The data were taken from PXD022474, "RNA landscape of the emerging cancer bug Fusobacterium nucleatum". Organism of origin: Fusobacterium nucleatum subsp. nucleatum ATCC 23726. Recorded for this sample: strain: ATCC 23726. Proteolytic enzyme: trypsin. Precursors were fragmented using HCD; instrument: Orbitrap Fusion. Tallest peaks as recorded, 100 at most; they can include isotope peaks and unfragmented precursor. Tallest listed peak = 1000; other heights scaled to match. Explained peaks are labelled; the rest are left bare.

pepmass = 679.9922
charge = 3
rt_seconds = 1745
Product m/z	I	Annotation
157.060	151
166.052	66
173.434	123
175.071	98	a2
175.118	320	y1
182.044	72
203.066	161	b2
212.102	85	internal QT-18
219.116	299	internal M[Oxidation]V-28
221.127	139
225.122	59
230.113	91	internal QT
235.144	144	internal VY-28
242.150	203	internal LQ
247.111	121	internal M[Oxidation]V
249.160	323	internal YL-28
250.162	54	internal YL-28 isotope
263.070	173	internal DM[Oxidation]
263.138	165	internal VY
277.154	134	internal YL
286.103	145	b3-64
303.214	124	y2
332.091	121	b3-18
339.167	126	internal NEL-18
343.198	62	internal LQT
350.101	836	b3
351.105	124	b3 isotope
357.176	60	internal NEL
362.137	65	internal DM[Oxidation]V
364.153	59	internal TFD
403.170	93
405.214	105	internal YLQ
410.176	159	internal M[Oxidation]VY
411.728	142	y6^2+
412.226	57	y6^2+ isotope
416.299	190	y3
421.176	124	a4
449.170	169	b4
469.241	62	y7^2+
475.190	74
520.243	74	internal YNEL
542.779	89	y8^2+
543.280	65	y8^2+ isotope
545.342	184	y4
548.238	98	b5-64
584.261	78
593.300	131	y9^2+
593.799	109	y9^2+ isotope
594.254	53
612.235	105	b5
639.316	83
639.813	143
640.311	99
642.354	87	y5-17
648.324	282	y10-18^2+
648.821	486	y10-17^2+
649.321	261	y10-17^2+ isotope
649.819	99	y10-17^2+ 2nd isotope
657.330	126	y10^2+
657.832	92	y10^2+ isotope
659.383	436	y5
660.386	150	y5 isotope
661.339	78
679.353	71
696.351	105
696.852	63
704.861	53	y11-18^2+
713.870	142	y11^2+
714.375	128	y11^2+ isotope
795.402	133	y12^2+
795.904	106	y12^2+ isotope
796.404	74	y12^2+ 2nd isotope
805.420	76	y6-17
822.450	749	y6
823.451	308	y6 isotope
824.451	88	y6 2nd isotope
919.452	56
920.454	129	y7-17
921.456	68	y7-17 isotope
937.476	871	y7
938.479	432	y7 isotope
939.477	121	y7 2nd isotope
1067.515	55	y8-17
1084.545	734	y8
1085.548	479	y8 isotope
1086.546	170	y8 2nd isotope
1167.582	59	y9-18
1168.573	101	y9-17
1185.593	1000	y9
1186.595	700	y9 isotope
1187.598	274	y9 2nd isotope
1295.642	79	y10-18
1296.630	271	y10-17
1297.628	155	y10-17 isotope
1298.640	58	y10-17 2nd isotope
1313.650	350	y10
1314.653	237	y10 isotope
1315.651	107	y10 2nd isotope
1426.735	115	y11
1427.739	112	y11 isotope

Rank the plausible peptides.
SDM[Oxidation]VYLQTFDYNELKR - 99%

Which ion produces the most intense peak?
You are looking at y9 at m/z 1185.593, which corresponds to the last 9 residues (TFDYNELKR), charge 1+.

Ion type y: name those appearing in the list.
y1, y2, y3, y4, y5, y6, y7, y8, y9, y10, y11 and y12.

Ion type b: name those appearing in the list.
b2, b3, b4 and b5.